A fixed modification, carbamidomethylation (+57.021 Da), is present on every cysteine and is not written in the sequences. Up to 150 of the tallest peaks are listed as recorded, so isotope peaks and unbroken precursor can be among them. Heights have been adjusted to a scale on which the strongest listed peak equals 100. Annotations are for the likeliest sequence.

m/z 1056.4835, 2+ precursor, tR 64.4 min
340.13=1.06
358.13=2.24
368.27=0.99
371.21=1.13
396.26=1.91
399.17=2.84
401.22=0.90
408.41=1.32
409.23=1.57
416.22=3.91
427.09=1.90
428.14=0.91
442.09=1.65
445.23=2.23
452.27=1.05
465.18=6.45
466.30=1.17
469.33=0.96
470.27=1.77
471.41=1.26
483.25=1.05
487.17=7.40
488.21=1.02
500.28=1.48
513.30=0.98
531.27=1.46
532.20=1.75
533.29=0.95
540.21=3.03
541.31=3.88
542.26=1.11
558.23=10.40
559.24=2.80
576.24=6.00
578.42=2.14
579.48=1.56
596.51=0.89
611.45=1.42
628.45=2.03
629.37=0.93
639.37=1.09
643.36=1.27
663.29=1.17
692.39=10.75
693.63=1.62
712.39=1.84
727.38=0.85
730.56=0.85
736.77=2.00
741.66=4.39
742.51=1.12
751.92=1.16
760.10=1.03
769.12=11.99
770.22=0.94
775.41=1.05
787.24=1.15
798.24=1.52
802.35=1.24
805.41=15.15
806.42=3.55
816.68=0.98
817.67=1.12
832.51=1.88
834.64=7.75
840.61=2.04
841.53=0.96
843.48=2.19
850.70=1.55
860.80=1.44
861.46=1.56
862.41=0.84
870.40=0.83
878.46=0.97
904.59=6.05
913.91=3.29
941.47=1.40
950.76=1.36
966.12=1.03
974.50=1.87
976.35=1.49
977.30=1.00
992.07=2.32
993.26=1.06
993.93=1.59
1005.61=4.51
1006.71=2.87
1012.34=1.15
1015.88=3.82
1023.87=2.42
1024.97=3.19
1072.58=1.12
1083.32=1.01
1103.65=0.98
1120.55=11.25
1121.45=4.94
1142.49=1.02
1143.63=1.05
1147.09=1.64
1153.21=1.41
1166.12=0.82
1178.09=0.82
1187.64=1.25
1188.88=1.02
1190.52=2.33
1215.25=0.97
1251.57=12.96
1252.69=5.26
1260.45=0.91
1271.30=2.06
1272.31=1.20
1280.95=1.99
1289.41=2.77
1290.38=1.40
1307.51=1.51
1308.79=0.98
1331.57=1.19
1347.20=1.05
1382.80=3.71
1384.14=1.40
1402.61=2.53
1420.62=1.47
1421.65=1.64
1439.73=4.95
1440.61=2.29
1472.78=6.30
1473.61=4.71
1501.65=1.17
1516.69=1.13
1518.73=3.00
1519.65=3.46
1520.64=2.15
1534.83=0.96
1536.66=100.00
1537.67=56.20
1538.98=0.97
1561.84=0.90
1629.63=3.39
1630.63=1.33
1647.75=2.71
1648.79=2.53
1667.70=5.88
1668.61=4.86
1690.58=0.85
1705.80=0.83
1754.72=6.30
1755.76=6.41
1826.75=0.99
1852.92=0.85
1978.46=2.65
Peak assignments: 465.18 is y4; 578.42 is y5; 692.39 is y6; 805.41 is y7; 904.59 is y8; 1005.61 is y9; 1120.55 is y10; 1251.57 is y11; 1382.80 is y12; 1439.73 is y13; 1536.66 is y14; 769.12 is y14++; 1667.70 is y15; 834.64 is y15++; 1754.72 is y16; 358.13 is b5; 445.23 is b6; 576.24 is b7; 1647.75 is b17; 1518.73 is y14-H2O; 1519.65 is y14-NH3; 558.23 is b7-H2O; 843.48 is b10-H2O; 1190.52 is b13-H2O; 1289.41 is b14-H2O; 1402.61 is b15-H2O; 1629.63 is b17-H2O; 466.30 is y4 13C; 559.24 is b7-H2O 13C; 806.42 is y7 13C; 1006.71 is y9 13C; 1121.45 is y10 13C; 1252.69 is y11 13C; 1290.38 is b14-H2O 13C; 1440.61 is y13 13C; 1520.64 is y14-NH3 13C; 1537.67 is y14 13C; 1630.63 is b17-H2O 13C; 1648.79 is b17 13C; 1668.61 is y15 13C; 1755.76 is y16 13C
Sequence: SGAAASMPGMMDTVLNLGM(+15.99)NK (confidence 0.99)
Mods: oxidation on M19
Calculated mass: 2110.9520 Da
Intensity explained: 67%
Backbone bonds with an ion: 13 of 20
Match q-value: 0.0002
Residues whose order the peaks leave open: S1-A5, G18-K21

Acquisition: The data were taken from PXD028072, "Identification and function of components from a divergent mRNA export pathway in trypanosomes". Species of origin: Trypanosoma cruzi Dm28c. Recorded for this sample: strain: Dm28c; genotype: wild type. Protein cleavage by trypsin. These spectra were measured on LTQ Orbitrap XL ETD. Low-resolution MS/MS; allow 0.5 m/z on fragment masses.